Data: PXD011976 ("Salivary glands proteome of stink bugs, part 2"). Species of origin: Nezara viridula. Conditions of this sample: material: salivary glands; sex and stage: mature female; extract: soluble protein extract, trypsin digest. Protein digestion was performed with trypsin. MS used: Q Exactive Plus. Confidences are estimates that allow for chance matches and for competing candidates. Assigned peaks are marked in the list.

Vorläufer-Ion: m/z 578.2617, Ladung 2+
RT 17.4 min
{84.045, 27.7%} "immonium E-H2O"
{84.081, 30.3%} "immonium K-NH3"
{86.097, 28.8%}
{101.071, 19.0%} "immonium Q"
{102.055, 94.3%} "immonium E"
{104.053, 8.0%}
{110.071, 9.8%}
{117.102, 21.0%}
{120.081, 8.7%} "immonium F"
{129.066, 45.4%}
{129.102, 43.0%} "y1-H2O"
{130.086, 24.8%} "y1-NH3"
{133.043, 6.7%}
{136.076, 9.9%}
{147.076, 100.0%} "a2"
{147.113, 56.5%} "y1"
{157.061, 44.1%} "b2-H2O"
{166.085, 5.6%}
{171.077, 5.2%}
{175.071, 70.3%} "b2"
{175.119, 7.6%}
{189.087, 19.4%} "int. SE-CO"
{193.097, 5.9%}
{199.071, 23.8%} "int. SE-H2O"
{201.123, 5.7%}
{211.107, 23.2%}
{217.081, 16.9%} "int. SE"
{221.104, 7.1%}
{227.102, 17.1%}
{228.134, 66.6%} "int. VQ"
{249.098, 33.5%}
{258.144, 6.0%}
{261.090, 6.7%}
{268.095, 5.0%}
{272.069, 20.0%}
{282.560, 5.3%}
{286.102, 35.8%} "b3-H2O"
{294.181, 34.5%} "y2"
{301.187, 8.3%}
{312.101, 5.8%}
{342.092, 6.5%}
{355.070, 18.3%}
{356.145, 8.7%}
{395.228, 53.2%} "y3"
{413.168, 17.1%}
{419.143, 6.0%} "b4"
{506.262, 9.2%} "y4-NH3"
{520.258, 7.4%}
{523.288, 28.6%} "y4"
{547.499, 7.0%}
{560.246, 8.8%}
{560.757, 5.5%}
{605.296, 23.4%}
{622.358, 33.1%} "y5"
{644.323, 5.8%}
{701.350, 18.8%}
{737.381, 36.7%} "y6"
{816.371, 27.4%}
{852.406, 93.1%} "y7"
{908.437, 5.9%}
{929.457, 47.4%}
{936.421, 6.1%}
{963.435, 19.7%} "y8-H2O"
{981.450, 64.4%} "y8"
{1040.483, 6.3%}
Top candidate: SSEDDVQTFK
Estimated probability: 0.99
Mods: none
Molecular formula: C48H74N12O21
Mass error: -0.3 ppm
Cleavages seen: 8 of 9
From protein: Nucleoporin Nup133/Nup155-like N-terminal domain-containing protein (NEZAVI_LOCUS3916, A0A9P0H3T0)
Species: Nezara viridula
Precursor neutral mass: 1154.509 Da